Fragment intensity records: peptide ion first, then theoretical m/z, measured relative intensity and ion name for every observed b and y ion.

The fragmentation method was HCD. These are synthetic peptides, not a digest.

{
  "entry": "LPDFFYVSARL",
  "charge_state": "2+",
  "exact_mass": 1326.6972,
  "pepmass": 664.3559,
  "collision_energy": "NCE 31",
  "msms": [[211.144, 140, "b2"], [288.203, 30, "y2"], [326.171, 240, "b3"], [359.240, 70, "y3"], [446.272, 350, "y4"], [473.239, 130, "b4"], [545.341, 450, "y5"], [598.809, 70, "b10++"], [607.814, 999, "y10++"], [620.308, 50, "b5"], [708.404, 979, "y6"], [783.371, 30, "b6"], [855.472, 749, "y7"], [1002.541, 490, "y8"], [1117.568, 649, "y9"], [1196.610, 20, "b10"], [1214.620, 270, "y10"]]
}

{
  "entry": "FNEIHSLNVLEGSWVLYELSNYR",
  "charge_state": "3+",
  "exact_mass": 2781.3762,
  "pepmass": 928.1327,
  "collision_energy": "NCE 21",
  "msms": [[175.119, 80, "y1"], [338.182, 330, "y2"], [452.225, 470, "y3"], [472.727, 20, "y7++"], [527.769, 70, "b9++"], [529.269, 40, "y8++"], [539.257, 719, "y4"], [578.803, 50, "y9++"], [584.311, 40, "b10++"], [641.304, 20, "b5"], [648.833, 50, "b11++"], [652.341, 410, "y5"], [671.843, 70, "y10++"], [677.344, 50, "b12++"], [720.859, 110, "b13++"], [781.384, 509, "y6"], [808.391, 30, "y13++"], [813.899, 270, "b14++"], [841.420, 50, "b7"], [863.433, 699, "b15++"], [864.933, 40, "y14++"], [914.467, 20, "y15++"], [919.975, 440, "b16++"], [944.447, 999, "y7"], [955.463, 30, "b8"], [1001.507, 170, "b17++"], [1054.532, 110, "b9"], [1057.531, 929, "y8"], [1066.028, 370, "b18++"], [1122.570, 190, "b19++"], [1156.600, 430, "y9"], [1166.086, 120, "b20++"], [1223.108, 60, "b21++"], [1296.658, 120, "b11"], [1304.640, 60, "b22++"], [1342.679, 70, "y10"], [1353.680, 30, "b12"], [1429.711, 30, "y11"], [1440.712, 90, "b13"], [1486.733, 60, "y12"], [1615.775, 30, "y13"], [1626.791, 30, "b14"], [1725.859, 60, "b15"], [1838.944, 20, "b16"]]
}

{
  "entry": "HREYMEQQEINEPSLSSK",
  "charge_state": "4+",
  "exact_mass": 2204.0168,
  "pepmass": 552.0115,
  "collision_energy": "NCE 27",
  "msms": [[147.113, 10, "y1"], [234.145, 20, "y2"], [294.167, 10, "b2"], [309.676, 230, "y6++"], [321.177, 80, "y3"], [359.160, 40, "b5++"], [368.163, 30, "b8+++"], [411.177, 50, "b9+++"], [423.682, 70, "b6++"], [434.261, 50, "y4"], [487.711, 210, "b7++"], [521.293, 110, "y5"], [529.900, 100, "b12+++"], [551.740, 450, "b8++"], [586.273, 30, "b4"], [616.262, 999, "b9++"], [618.346, 749, "y6"], [672.804, 180, "b10++"], [717.314, 40, "b5"], [729.825, 200, "b11++"], [747.388, 90, "y7"], [794.346, 90, "b12++"], [846.356, 60, "b6"], [861.431, 280, "y8"], [1102.474, 10, "b8"], [1231.516, 20, "b9"]]
}

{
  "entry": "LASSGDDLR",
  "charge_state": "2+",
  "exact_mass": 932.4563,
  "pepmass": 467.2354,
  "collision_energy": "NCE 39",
  "msms": [[175.119, 420, "y1"], [185.128, 370, "b2"], [272.160, 20, "b3"], [288.203, 779, "y2"], [403.230, 170, "y3"], [518.257, 50, "y4"], [575.278, 250, "y5"], [662.310, 250, "y6"], [749.342, 999, "y7"], [820.380, 430, "y8"]]
}

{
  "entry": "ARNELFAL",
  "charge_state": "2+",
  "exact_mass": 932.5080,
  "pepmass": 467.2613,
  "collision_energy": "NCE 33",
  "msms": [[132.102, 669, "y1"], [203.139, 450, "y2"], [228.146, 30, "b2"], [236.119, 30, "b4++"], [292.661, 20, "b5++"], [342.188, 30, "b3"], [350.207, 10, "y3"], [366.195, 20, "b6++"], [471.231, 490, "b4"], [584.315, 799, "b5"], [731.383, 999, "b6"], [802.421, 509, "b7"]]
}

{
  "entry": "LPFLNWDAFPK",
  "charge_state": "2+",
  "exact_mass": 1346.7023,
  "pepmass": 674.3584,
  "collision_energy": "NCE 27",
  "msms": [[147.113, 200, "y1"], [211.144, 240, "b2"], [244.166, 490, "y2"], [358.213, 160, "b3"], [462.271, 190, "y4"], [471.297, 130, "b4"], [569.290, 90, "y9++"], [577.298, 130, "y5"], [617.816, 999, "y10++"], [763.377, 180, "y6"], [877.420, 460, "y7"], [886.446, 100, "b7"], [990.504, 180, "y8"], [1137.573, 330, "y9"]]
}

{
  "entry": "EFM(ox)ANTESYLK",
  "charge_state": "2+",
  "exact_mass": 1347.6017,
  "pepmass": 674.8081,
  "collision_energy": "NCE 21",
  "msms": [[147.113, 416, "y1"], [260.197, 266, "y2"], [277.118, 183, "b2"], [423.260, 150, "y3"], [424.154, 216, "b3"], [495.191, 67, "b4"], [510.292, 366, "y4"], [536.753, 833, "y9++"], [609.234, 33, "b5"], [610.287, 183, "y10++"], [639.335, 350, "y5"], [710.281, 17, "b6"], [740.383, 649, "y6"], [854.425, 749, "y7"], [925.463, 999, "y8"], [1072.498, 316, "y9"], [1202.503, 33, "b10"]]
}